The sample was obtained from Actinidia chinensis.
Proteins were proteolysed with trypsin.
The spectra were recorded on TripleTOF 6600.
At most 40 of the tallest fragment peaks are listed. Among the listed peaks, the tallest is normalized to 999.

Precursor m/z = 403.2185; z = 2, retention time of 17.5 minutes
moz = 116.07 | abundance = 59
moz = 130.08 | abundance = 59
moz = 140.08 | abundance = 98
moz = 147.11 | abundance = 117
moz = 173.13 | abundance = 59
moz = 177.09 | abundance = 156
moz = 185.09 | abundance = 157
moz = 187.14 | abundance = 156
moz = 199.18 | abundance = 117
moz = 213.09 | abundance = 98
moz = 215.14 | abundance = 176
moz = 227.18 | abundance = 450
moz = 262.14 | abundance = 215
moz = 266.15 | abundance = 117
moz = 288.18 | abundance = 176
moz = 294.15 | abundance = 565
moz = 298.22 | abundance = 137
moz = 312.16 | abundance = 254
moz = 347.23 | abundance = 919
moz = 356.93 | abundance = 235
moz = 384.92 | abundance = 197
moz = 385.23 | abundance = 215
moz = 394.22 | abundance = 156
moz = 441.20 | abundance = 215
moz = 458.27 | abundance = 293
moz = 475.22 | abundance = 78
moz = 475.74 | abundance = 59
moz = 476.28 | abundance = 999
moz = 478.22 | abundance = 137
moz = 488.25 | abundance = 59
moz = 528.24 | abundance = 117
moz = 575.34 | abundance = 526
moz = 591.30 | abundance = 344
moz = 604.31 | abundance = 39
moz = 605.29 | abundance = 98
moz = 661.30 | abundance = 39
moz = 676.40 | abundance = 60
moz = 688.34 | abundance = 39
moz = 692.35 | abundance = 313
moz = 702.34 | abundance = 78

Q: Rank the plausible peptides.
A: ETVESLK (90%)

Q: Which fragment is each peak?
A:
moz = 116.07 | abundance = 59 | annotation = ?
moz = 130.08 | abundance = 59 | annotation = y1-NH3
moz = 140.08 | abundance = 98 | annotation = ?
moz = 147.11 | abundance = 117 | annotation = y1
moz = 173.13 | abundance = 59 | annotation = ?
moz = 177.09 | abundance = 156 | annotation = ?
moz = 185.09 | abundance = 157 | annotation = ?
moz = 187.14 | abundance = 156 | annotation = ?
moz = 199.18 | abundance = 117 | annotation = ?
moz = 213.09 | abundance = 98 | annotation = b2-H2O
moz = 215.14 | abundance = 176 | annotation = ?
moz = 227.18 | abundance = 450 | annotation = ?
moz = 262.14 | abundance = 215 | annotation = ?
moz = 266.15 | abundance = 117 | annotation = ?
moz = 288.18 | abundance = 176 | annotation = y5^2+
moz = 294.15 | abundance = 565 | annotation = ?
moz = 298.22 | abundance = 137 | annotation = ?
moz = 312.16 | abundance = 254 | annotation = b3-H2O
moz = 347.23 | abundance = 919 | annotation = y3
moz = 356.93 | abundance = 235 | annotation = ?
moz = 384.92 | abundance = 197 | annotation = ?
moz = 385.23 | abundance = 215 | annotation = ?
moz = 394.22 | abundance = 156 | annotation = precursor-H2O^2+
moz = 441.20 | abundance = 215 | annotation = b4-H2O
moz = 458.27 | abundance = 293 | annotation = y4-H2O
moz = 475.22 | abundance = 78 | annotation = ?
moz = 475.74 | abundance = 59 | annotation = ?
moz = 476.28 | abundance = 999 | annotation = y4
moz = 478.22 | abundance = 137 | annotation = ?
moz = 488.25 | abundance = 59 | annotation = ?
moz = 528.24 | abundance = 117 | annotation = b5-H2O
moz = 575.34 | abundance = 526 | annotation = y5
moz = 591.30 | abundance = 344 | annotation = ?
moz = 604.31 | abundance = 39 | annotation = ?
moz = 605.29 | abundance = 98 | annotation = ?
moz = 661.30 | abundance = 39 | annotation = ?
moz = 676.40 | abundance = 60 | annotation = y6
moz = 688.34 | abundance = 39 | annotation = ?
moz = 692.35 | abundance = 313 | annotation = ?
moz = 702.34 | abundance = 78 | annotation = ?